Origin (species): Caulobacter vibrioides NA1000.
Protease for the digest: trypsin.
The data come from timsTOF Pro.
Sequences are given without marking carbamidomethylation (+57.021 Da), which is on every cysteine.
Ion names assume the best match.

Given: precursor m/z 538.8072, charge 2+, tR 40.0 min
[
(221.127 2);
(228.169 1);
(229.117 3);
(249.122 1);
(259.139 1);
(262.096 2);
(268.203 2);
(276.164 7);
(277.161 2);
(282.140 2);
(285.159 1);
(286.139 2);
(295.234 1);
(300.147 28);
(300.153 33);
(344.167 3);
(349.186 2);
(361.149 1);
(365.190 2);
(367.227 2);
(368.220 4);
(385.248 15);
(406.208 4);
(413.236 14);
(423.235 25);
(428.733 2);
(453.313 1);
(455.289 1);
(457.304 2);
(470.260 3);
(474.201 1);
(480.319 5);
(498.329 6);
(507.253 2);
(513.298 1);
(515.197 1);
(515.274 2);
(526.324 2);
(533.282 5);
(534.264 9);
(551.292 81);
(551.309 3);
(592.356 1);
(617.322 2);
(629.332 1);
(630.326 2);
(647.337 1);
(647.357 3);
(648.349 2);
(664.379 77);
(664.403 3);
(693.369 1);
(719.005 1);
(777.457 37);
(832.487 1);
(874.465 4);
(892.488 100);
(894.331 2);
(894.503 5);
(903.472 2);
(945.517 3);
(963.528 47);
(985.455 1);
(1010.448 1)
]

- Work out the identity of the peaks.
  y2 +TR (276.16), y3 +F (423.24), y4 +Q (551.29), y5 +L (664.38), y6 +L (777.46), y7 +D (892.49), y8 +A (963.53), b3 +LAD (300.15), b4 +L (413.24), b5 +L (526.32), y2-NH3 (259.14), y3-NH3 (406.21), y4-H2O (533.28), y4-NH3 (534.26), y5-NH3 (647.36), y7-H2O (874.47), y8-H2O (945.52), b3-H2O (282.14), a5 (498.33), internal FT-CO (221.13), internal DL (229.12), internal FT (249.12), internal DLLQ (470.26)

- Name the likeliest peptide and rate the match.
  LADLLQFTR (prob. 0.99)

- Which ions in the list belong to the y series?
  y2, y3, y4, y5, y6, y7 and y8.